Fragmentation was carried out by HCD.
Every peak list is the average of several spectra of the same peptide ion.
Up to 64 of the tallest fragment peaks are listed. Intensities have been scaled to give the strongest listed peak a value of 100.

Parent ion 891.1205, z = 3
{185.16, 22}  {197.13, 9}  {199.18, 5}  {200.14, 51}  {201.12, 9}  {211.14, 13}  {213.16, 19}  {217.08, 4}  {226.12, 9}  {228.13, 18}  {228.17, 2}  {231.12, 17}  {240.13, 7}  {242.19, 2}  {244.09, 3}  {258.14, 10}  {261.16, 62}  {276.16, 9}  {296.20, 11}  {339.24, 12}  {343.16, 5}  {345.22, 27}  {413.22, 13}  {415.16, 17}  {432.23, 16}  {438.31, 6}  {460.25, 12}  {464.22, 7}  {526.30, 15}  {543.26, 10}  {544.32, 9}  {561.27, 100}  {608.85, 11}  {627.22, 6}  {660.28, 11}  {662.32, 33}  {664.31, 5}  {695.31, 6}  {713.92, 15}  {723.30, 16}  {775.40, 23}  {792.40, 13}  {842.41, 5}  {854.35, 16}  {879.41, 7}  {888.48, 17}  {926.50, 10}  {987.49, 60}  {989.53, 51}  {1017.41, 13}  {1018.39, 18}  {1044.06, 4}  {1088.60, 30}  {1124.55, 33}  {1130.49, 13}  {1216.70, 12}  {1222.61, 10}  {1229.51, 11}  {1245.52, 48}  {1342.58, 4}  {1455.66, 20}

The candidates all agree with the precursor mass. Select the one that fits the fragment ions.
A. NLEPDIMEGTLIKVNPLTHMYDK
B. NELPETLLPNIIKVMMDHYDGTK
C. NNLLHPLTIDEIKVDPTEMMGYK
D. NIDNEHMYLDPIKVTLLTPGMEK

It is D, NIDNEHMYLDPIKVTLLTPGMEK. Totals of matched b and y ions: 2 for A, 1 for B, 0 for C and 21 for D.

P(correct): 0.99
Ion assignments: a2 (200.14), VT internal (201.12), PI internal (211.14), b2 (228.13), KV internal (228.17), IK internal (242.19), NE internal (244.09), y2-H2O (258.14), y2 (276.16), PIK internal (339.24), b3 (343.16), PGME internal (415.16), PIKV internal (438.31), y4 (464.22), y5-H2O (543.26), y5 (561.27), y11++ (608.85), y6 (662.32), a6 (695.31), y13++ (713.92), b6 (723.30), y7 (775.40), b7 (854.35), y8 (888.48), y9 (989.53), b8 (1017.41), y10 (1088.60), b9 (1130.49), y11 (1216.70), y21++ (1222.61), b10 (1245.52), b11 (1342.58), b12 (1455.66)